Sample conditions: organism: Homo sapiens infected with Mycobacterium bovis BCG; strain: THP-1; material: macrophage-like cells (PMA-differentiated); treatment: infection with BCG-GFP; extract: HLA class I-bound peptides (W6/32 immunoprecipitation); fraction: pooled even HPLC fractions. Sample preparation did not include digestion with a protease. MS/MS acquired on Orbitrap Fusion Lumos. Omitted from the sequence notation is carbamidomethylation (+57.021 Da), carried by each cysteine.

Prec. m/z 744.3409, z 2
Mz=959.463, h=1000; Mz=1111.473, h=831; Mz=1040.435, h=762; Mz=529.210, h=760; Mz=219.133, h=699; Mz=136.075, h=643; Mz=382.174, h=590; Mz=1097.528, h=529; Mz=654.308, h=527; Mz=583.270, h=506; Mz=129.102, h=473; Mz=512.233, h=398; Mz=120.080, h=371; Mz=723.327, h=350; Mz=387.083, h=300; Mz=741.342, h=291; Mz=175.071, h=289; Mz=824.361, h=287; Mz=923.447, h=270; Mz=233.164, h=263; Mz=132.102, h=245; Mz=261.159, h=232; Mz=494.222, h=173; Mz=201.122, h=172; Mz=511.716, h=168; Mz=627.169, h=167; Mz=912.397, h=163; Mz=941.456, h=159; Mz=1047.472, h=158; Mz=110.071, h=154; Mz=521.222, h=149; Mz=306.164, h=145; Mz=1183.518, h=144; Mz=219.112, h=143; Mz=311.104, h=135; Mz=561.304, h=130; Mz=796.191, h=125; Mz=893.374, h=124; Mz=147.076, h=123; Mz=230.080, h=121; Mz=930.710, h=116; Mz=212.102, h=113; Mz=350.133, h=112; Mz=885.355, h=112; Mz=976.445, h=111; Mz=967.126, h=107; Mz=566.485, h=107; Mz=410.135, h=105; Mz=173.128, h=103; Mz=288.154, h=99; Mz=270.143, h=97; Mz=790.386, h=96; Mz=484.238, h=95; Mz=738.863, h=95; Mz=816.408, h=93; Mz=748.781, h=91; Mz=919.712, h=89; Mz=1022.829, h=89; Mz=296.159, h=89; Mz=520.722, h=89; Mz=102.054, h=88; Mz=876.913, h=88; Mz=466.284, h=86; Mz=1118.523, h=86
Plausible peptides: {"FAYM(+15.99)PPTSEAASSL": "secure, 99%"}
Modifications: oxidation on M4 | Elemental formula: C66H98N14O23S | Calculated mass: 1486.6650 Da | Error: +1.5 ppm | Intensity explained: 56% | Bonds covered: 9 of 13 | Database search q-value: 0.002
Fragment annotation: 959.463 [y10] | 1111.473 [b10] | 1040.435 [b9] | 529.210 [b4] | 219.133 [y2] | 136.075 [Y immonium] | 382.174 [b3] | 583.270 [internal PPTSEA] | 512.233 [internal PPTSE] | 120.080 [F immonium] | 175.071 [internal SS] | 824.361 [b7] | 132.102 [y1] | 201.122 [y2-H2O] | 941.456 [y10-H2O] | 1047.472 [b10-CH4SO] | 306.164 [y3] | 219.112 [b2] | 311.104 [internal YM(+15.99)] | 893.374 [b8-H2O] | 147.076 [internal SS-CO] | 288.154 [y3-H2O] | 296.159 [internal PPT] | 102.054 [E immonium]